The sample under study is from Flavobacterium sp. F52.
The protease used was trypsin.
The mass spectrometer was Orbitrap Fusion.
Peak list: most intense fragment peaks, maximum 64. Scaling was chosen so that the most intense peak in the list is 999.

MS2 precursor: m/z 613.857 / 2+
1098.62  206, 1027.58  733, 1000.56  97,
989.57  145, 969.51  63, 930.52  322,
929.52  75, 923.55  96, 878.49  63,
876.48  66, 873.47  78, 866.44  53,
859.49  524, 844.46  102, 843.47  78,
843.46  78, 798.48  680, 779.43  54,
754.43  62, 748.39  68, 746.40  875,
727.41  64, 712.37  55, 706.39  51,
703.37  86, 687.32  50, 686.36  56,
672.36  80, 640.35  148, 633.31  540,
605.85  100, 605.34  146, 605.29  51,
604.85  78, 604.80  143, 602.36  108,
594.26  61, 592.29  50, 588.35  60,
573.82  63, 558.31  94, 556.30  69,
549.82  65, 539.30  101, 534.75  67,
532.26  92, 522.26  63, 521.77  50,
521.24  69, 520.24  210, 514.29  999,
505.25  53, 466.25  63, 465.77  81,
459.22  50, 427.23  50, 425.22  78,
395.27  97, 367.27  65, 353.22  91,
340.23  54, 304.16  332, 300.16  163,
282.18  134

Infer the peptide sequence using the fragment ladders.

Neutral mass 1225.699 Da (precursor m/z 613.857, 2+).

y series read C-terminus first; origin at water plus a proton (19.018):
y2 304.16: +285.14 = a gap (could be E + R, or V + W, in either order)
y4 520.24: +216.08 = a gap (could be D + T, or E + S, in either order)
y5 633.31: +113.07 = L/I
y6 746.40: +113.09 = L/I
y7 859.49: +113.09 = L/I
y8 930.52: +71.03 = A
y9 1027.58: +97.06 = P
y10 1098.62: +71.04 = A
From the last y ion to the intact peptide (MH+): 128.09 = K

Result: KAPALLL<216.08><285.14>, incomplete where a mass is shown. L stands for leucine or isoleucine, which have the same mass.

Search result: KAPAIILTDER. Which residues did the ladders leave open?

TD weighs 216.075, for the gap of 216.08.
ER weighs 285.144, for the gap of 285.14.
The peptide's calculated mass is 1225.703 Da.

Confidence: confident, 99%
Interpreted peaks:
304.16 y2
353.22 internal-APAI
395.27 internal-PAII
465.77 y8(2+)
514.29 y9(2+)
520.24 y4
549.82 y10(2+)
604.85 parent-H2O(2+)
605.34 parent-NH3(2+)
633.31 y5
746.40 y6
859.49 y7
923.55 b9
930.52 y8
1027.58 y9
1098.62 y10